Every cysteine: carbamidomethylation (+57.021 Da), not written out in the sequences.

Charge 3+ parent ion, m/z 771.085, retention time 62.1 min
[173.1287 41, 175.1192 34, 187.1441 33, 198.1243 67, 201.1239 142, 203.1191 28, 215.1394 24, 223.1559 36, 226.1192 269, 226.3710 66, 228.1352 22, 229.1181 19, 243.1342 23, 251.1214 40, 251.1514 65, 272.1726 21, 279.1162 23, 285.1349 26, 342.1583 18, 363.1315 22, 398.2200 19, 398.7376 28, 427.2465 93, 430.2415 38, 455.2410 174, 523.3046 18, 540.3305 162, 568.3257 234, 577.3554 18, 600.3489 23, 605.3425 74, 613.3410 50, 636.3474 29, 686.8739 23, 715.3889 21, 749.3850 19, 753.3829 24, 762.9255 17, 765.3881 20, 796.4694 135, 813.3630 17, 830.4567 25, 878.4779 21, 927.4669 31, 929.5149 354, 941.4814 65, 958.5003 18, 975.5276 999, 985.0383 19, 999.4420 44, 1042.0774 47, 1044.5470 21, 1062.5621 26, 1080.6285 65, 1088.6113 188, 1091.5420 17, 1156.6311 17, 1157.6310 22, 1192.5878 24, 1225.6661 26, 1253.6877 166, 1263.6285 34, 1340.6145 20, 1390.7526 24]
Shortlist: {"DIPQPGLSLHPSSSVPVGLPTGR": "90%"}
Molecular formula: C102H167N29O32
Theoretical neutral mass: 2310.2332 Da
Matched intensity: 26%
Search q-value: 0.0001
From protein: Rho guanine nucleotide exchange factor 28 (ARHGEF28, Q8N1W1)
Protein's organism: Homo sapiens
Measured neutral mass: 2310.233 Da
Order not fixed by the main ion series: D1-I2, P3-Q4, P5-L9, S12-V15, P16-V17, G18-L19, P20-G22
Interpreted peaks: 175.1192 (y1), 430.2415 (y4), 600.3489 (y6), 796.4694 (y8), 398.7376 (y8 2+), 1156.6311 (y12), 1253.6877 (y13), 1390.7526 (y14), 929.5149 (y19 2+), 1042.0774 (y21 2+), 229.1181 (b2), 686.8739 (y14-H2O 2+), 985.0383 (y20-NH3 2+), 749.3850 (b15-H2O 2+), 201.1239 (a2), 605.3425 (internal PGLSLH), 1157.6310 (y12 isotope)
Apparently also in the isolation window: LGFHLPLEVAYQR, 2+, precursor 771.93. Ions: 455.2410 (b4), 568.3257 (b5), 636.3474 (y5), 765.3881 (y6), 878.4779 (y7), 975.5276 (y8), 1088.6113 (y9), 1225.6661 (y10)

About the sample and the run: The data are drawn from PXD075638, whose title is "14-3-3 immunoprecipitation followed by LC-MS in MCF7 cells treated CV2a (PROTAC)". Species: Homo sapiens. The enzyme used for digestion was trypsin. Instrument used: Orbitrap Exploris 480. Fragmentation used: HCD.